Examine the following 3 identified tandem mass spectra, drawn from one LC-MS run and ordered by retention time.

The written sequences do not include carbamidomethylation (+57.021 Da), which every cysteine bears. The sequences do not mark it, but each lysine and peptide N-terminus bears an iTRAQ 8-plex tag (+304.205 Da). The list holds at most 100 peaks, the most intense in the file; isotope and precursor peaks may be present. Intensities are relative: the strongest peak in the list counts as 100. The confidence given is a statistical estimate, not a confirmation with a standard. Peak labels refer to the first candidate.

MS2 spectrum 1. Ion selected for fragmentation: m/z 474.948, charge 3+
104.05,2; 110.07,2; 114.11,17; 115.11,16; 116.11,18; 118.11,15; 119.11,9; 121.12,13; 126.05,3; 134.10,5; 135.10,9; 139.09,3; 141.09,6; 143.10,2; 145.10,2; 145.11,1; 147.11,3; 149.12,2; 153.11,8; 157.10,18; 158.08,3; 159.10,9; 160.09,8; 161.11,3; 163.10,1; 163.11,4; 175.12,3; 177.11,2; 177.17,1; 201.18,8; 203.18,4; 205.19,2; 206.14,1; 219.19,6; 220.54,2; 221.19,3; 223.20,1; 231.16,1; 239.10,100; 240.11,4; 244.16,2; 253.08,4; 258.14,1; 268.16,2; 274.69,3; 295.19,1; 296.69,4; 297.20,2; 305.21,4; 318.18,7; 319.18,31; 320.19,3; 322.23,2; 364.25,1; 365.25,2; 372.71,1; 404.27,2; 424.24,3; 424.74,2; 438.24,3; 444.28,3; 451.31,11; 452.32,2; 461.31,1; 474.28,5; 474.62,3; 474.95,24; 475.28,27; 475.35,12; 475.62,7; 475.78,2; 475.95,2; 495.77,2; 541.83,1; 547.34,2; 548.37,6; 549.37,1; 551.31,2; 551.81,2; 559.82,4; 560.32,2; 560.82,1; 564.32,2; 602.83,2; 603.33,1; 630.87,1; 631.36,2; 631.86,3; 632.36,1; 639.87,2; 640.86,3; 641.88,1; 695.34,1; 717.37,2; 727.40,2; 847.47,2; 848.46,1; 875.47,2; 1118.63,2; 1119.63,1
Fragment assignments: 451.31 [y1 +K], 548.37 [y2 +P], 274.69 [y2^2], 461.31 [b1 +R], 231.16 [b1^2], 372.71 [b4^2 +PEG], 875.47 [b5 +M], 438.24 [b5^2], 847.47 [y5-H2O], 848.46 [y5-NH3], 424.24 [y5-H2O^2], 727.40 [b4-NH3], 474.95 [parent^3], 104.05 [imm(M)], 305.21 [cleaved tag], 114.11 [reporter], 115.11 [reporter], 116.11 [reporter], 118.11 [reporter], 119.11 [reporter], 121.12 [reporter], 424.74 [y5-H2O^2 isotope], 452.32 [y1 isotope], 475.28 [parent^3 isotope], 475.62 [parent^3 2nd isotope], 475.95 [parent^3 3rd isotope], 549.37 [y2 isotope]
Best hit: RPEGMPK (highly likely)

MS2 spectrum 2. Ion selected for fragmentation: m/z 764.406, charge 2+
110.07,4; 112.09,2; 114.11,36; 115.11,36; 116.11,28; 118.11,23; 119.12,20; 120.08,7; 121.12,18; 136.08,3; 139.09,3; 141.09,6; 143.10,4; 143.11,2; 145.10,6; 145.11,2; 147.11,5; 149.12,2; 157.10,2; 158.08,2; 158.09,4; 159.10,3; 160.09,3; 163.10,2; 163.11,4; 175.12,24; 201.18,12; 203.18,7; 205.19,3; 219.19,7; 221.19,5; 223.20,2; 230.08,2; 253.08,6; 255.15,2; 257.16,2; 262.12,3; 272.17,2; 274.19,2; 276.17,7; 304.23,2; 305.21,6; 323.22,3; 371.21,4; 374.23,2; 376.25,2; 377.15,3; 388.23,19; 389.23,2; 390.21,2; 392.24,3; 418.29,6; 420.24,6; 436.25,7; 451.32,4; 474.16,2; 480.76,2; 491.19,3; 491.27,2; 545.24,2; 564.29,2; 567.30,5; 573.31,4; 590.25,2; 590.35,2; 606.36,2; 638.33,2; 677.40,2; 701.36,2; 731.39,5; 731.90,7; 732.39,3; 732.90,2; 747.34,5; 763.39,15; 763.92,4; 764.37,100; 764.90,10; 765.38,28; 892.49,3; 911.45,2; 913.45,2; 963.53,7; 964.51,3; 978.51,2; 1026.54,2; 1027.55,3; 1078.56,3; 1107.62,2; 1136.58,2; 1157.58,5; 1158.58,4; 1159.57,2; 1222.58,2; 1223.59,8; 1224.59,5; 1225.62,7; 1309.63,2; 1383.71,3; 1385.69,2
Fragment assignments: 175.12 [y1 +R], 276.17 [y2 +T], 964.51 [y8], 1136.58 [y10 +GD], 392.24 [b1 +S], 564.29 [b3 +GD], 911.45 [b6 +EFA], 158.09 [y1-NH3], 112.09 [imm(R-NH3)], 114.11 [reporter], 115.11 [reporter], 116.11 [reporter], 118.11 [reporter], 119.12 [reporter], 121.12 [reporter]
Best hit: SGDEFAVLETR (highly likely)

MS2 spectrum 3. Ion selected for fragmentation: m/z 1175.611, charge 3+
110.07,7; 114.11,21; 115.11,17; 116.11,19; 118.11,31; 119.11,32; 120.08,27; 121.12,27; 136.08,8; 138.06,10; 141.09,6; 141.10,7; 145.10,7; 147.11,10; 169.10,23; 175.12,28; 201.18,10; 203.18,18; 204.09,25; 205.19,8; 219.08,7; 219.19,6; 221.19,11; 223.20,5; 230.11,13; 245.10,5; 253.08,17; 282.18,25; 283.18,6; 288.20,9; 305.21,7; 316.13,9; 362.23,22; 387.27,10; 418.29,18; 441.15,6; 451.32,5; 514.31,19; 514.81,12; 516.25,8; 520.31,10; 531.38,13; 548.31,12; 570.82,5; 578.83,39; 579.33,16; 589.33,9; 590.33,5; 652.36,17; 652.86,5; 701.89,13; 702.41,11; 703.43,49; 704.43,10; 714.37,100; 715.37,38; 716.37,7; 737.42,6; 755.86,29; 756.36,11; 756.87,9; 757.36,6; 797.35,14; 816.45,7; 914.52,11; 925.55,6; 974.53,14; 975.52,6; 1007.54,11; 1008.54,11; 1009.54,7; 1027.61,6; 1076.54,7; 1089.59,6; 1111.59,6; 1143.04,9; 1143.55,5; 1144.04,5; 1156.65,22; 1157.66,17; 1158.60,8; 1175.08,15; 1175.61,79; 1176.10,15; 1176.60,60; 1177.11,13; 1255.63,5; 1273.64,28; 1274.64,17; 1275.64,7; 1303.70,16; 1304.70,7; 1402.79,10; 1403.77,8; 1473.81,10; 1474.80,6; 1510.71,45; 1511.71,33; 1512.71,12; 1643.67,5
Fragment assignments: 175.12 [y1 +R], 714.37 [y5], 1510.71 [y12], 755.86 [y12^2], 418.29 [b1 +L], 531.38 [b2 +I], 703.43 [b4 +GD], 914.52 [b6 +PN], 1027.61 [b7 +L], 1156.65 [b8 +E], 1303.70 [b9 +F], 1402.79 [b10 +V], 1473.81 [b11 +A], 1175.61 [parent^3], 282.18 [internal PAL], 316.13 [internal AM[Oxidation]P], 114.11 [reporter], 115.11 [reporter], 116.11 [reporter], 118.11 [reporter], 119.11 [reporter], 121.12 [reporter], 283.18 [internal PAL isotope], 704.43 [b4 isotope], 715.37 [y5 isotope], 756.36 [y12^2 isotope], 756.87 [y12^2 2nd isotope], 1304.70 [b9 isotope], 1474.80 [b11 isotope], 1511.71 [y12 isotope], 1512.71 [y12 2nd isotope]
Best hit: LIGDPNLEFVAM[Oxidation]PALLPPEVQMDPQWQR (highly likely)

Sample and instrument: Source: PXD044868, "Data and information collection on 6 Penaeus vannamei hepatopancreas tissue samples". The sample was taken from Penaeus vannamei. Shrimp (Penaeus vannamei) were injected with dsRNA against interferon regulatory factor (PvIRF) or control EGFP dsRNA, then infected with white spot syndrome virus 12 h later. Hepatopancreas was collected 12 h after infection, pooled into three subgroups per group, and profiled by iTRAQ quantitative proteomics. Conditions of this sample: material: hepatopancreas; treatment: white spot syndrome virus infection; time: 12 h post infection. Peptides were generated by digestion with trypsin. MS instrument: Q Exactive HF.